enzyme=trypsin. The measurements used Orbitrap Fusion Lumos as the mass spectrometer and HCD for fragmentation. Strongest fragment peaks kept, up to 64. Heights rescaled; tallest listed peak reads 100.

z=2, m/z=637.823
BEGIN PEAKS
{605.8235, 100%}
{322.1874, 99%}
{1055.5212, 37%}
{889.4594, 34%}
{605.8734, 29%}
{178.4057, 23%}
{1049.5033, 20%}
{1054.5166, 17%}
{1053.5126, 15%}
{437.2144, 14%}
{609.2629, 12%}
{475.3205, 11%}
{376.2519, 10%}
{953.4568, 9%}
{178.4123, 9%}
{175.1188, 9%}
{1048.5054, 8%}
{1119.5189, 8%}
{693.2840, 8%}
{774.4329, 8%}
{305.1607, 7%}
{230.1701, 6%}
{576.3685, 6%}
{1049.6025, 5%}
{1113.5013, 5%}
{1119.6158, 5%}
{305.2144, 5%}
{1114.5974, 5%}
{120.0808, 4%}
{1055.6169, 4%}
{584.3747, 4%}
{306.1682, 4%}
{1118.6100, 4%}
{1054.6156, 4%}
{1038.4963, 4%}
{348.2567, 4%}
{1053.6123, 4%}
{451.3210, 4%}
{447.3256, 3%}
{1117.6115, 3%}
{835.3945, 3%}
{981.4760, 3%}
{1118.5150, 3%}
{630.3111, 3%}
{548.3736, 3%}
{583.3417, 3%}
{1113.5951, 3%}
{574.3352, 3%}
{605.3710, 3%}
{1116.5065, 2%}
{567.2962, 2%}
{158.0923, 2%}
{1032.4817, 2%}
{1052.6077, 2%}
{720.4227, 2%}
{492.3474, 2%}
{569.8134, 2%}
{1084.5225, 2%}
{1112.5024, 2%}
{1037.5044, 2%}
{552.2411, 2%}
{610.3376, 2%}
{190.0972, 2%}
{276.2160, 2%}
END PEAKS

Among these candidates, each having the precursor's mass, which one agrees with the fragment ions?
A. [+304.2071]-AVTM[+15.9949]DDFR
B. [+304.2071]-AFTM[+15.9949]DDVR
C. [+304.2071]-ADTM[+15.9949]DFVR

A, i.e. [+304.2071]-AVTM[+15.9949]DDFR. Series b and y, matched ions: 8 for A, 2 for B and 2 for C.

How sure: 0.99
Peak assignments:
ion	m/z
imm(F)	120.0808
y1-NH3	158.0923
y1	175.1188
y2-NH3	305.1607
intact tag	305.2144
y2	322.1874
a1	348.2567
b1	376.2519
y3	437.2144
a2	447.3256
b2	475.3205
a3	548.3736
y4	552.2411
b3	576.3685
prec-CH4SO^2+	605.8235
b5-CH4SO	774.4329
y7-CH4SO	835.3945
b6-CH4SO	889.4594
b6	953.4568